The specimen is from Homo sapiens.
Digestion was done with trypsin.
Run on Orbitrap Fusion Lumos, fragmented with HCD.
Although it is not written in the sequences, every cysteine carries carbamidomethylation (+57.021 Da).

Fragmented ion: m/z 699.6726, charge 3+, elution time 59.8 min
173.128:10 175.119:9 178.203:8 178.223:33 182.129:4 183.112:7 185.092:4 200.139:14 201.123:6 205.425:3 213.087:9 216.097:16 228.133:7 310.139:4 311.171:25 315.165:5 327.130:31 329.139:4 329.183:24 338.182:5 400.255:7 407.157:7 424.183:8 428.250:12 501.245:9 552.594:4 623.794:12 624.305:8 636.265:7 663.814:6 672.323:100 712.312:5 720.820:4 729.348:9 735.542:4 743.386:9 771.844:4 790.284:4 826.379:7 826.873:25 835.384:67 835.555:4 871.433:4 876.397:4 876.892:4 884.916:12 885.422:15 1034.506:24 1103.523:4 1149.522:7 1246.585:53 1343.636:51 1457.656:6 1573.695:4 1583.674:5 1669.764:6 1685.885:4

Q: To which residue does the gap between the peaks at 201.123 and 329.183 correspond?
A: For a gap of 128.060, the match is glutamine (Q), with residue mass 128.059.

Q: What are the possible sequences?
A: LSQVPDNPPDYQK(gg)YYR
Match probability: 99%

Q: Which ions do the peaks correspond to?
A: y1 = 175.119 | y2 = 338.182 | y3 = 501.245 | y4 = 743.386 | y5 = 871.433 | y6 = 1034.506 | y7 = 1149.522 | y8 = 1246.585 | y8 2+ = 623.794 | y9 = 1343.636 | y9 2+ = 672.323 | y10 2+ = 729.348 | y12 = 1669.764 | y12 2+ = 835.384 | y13 2+ = 884.916 | b2 = 201.123 | b3 = 329.183 | b4 = 428.250 | y9-NH3 2+ = 663.814 | y12-H2O 2+ = 826.379 | y12-NH3 2+ = 826.873 | y13-NH3 2+ = 876.397 | b2-H2O = 183.112 | b3-H2O = 311.171 | a2 = 173.128 | a4 = 400.255 | internal PD-CO = 185.092 | internal QV-CO = 200.139 | internal PD = 213.087 | internal SQ = 216.097 | internal QV = 228.133 | internal PPD = 310.139 | internal SQV = 315.165 | internal PDN = 327.130 | internal DYQ = 407.157 | internal PDNP = 424.183 | internal PDNPPD = 636.265 | y13-NH3 2+ iso1 = 876.892 | y13 2+ iso1 = 885.422

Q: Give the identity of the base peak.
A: m/z 672.323 corresponds to y9 2+, i.e. the last 9 residues (PPDYQKYYR), charge 2+.